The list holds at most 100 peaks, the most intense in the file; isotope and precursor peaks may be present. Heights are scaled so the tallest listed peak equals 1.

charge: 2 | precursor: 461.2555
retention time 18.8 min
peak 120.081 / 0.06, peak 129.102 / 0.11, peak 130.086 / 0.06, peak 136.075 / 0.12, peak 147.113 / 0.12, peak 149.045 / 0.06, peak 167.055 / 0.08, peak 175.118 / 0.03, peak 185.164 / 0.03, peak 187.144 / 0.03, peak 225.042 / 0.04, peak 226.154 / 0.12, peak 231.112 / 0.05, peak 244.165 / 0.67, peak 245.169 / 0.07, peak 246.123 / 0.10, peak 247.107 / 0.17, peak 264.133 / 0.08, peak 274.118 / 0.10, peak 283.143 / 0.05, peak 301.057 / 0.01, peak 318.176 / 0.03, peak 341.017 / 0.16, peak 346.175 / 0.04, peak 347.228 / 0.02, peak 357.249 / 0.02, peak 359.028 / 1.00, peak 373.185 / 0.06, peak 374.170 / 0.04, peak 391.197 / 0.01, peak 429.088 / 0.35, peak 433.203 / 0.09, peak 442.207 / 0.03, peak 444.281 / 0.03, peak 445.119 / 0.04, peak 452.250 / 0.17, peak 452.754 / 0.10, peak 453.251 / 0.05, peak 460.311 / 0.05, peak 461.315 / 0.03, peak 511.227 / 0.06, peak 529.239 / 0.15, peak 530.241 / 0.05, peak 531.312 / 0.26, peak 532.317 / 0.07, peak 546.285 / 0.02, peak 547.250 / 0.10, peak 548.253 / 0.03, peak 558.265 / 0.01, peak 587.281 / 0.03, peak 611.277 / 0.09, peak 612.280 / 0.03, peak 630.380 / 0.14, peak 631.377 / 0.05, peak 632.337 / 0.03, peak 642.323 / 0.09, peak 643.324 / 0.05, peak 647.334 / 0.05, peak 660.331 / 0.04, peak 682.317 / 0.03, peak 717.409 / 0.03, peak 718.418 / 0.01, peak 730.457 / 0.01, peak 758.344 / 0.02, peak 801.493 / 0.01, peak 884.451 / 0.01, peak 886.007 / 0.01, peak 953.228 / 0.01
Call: QYVSSIPK (99%)
Calculated monoisotopic mass: 920.4967 Da; Intensity explained: 43%; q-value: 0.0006; Order not shown by the fragments: Q1-Y2
Marked peaks: y1 +K (147.11), y2 +P (244.17), y3 +I (357.25), y4 +S (444.28), y5 +S (531.31), y6 +V (630.38), b3 +QYV (391.20), y1-H2O (129.10), y1-NH3 (130.09), y2-H2O (226.15), b2-H2O (274.12), b3-H2O (373.19), b3-NH3 (374.17), b5-H2O (547.25), b6-H2O (660.33), a2 (264.13), precursor-H2O 2+ (452.25), immonium Y (136.08), y2 isotope (245.17), precursor-H2O 2+ isotope (452.75), precursor-H2O 2+ 2nd isotope (453.25), y5 isotope (532.32), b5-H2O isotope (548.25)
Probable second peptide in the scan: QFTIDNGK [z=2] - y3 (318.18), y4 (433.20), y5 (546.29), y6 (647.33)

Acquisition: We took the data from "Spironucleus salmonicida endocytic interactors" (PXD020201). Species: Spironucleus salmonicida. Sample conditions: extract: native anti-HA co-immunoprecipitation eluate. Peptides were generated by digestion with trypsin. The mass spectrometer was Orbitrap Fusion Lumos.